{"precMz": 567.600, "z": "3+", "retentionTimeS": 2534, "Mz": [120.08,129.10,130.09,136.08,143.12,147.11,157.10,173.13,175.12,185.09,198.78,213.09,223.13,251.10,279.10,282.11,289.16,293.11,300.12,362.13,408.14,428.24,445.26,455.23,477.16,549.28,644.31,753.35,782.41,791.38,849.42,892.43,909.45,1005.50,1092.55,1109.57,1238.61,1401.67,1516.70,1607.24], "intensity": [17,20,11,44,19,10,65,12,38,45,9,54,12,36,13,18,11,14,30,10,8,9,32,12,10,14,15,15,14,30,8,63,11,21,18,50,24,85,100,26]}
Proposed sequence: SPDYESITFTDNRR 99%
PTMs: none
Matched intensity: 81%
Bonds covered: 7 of 13
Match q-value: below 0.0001
Source protein: Major egg antigen (A0A5K4F2D7)
Location: 221-234
Taxon: Schistosoma mansoni
Neutral mass: 1699.778 Da
Order taken from the database: S1-P2, S6-I7, T8-D11, N12-R13
Fragment matches:
- imm(Y), 136.08
- a2, 157.10
- y1, 175.12
- b2, 185.09
- int PD, 213.09
- y3^2+, 223.13
- int DY-CO, 251.10
- int DY, 279.10
- b3-H2O, 282.11
- int YE, 293.11
- b3, 300.12
- int DYE, 408.14
- y3-NH3, 428.24
- y3, 445.26
- y7^2+, 455.23
- y5-NH3, 644.31
- y6-NH3, 791.38
- y7-NH3, 892.43
- y7, 909.45
- y8-NH3, 1005.50
- y9-NH3, 1092.55
- y9, 1109.57
- y10, 1238.61
- y11, 1401.67
- y12, 1516.70

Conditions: Species of origin: Schistosoma mansoni. Reanalysis of shotgun proteomics data from dissected esophageal fragments of adult Schistosoma mansoni worms, aimed at characterising esophageal gland proteins (such as MEG proteins) as potential vaccine antigens. The original design compared esophageal fragments with the posterior male body as a reference proteome. Recorded for this sample: material: esophageal fragment of adult worm; time: adult, 45 days after mouse infection. Digestion: trypsin. Recorded on Q Exactive HF.